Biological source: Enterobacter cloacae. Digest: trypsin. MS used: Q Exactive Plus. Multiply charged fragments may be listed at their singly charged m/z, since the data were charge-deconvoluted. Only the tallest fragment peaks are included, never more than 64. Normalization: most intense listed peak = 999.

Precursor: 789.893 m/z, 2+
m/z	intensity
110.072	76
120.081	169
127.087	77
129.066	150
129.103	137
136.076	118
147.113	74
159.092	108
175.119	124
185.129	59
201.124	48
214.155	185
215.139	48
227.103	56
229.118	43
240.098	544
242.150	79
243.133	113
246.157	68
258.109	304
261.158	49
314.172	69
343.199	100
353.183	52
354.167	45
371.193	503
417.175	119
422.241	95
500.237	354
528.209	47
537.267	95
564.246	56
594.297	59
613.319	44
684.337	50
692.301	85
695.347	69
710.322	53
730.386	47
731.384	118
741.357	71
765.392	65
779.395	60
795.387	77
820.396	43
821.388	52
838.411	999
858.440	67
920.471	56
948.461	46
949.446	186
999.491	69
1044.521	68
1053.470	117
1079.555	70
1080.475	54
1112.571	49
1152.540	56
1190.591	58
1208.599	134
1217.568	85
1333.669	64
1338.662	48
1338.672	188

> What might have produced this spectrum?
#1 (ac)-SQIELQPGFDFQK 0.99

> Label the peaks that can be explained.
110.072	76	?
120.081	169	imm(F)
127.087	77	?
129.066	150	?
129.103	137	y1-H2O
136.076	118	?
147.113	74	y1
159.092	108	?
175.119	124	?
185.129	59	?
201.124	48	?
214.155	185	internal QI-CO
215.139	48	internal IE-CO
227.103	56	?
229.118	43	?
240.098	544	b2-H2O
242.150	79	internal QI
243.133	113	internal IE
246.157	68	?
258.109	304	b2
261.158	49	?
314.172	69	?
343.199	100	a3
353.183	52	b3-H2O
354.167	45	b3-NH3
371.193	503	b3
417.175	119	internal PGFD
422.241	95	y3
500.237	354	b4
528.209	47	?
537.267	95	y4
564.246	56	internal PGFDF
594.297	59	?
613.319	44	b5
684.337	50	y5
692.301	85	internal PGFDFQ
695.347	69	?
710.322	53	?
730.386	47	?
731.384	118	?
741.357	71	y6
765.392	65	?
779.395	60	?
795.387	77	?
820.396	43	y7-H2O
821.388	52	?
838.411	999	y7
858.440	67	?
920.471	56	?
948.461	46	y8-H2O
949.446	186	y8-NH3
999.491	69	?
1044.521	68	?
1053.470	117	?
1079.555	70	y9
1080.475	54	?
1112.571	49	?
1152.540	56	?
1190.591	58	y10-H2O
1208.599	134	y10
1217.568	85	?
1333.669	64	?
1338.662	48	?
1338.672	188	?

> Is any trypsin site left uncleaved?
Zero missed sites.

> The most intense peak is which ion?
Identity of m/z 838.411: y7 - the last 7 residues (PGFDFQK), charge 1+.

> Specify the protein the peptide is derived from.
Arabinose 5-phosphate isomerase (WP5S18C02_43870, A0A6S5JRB7), residues 2 to 14; it is shared, with other genes numbering 7.

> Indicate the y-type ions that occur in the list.
y1, y3, y4, y5, y6, y7, y9 and y10.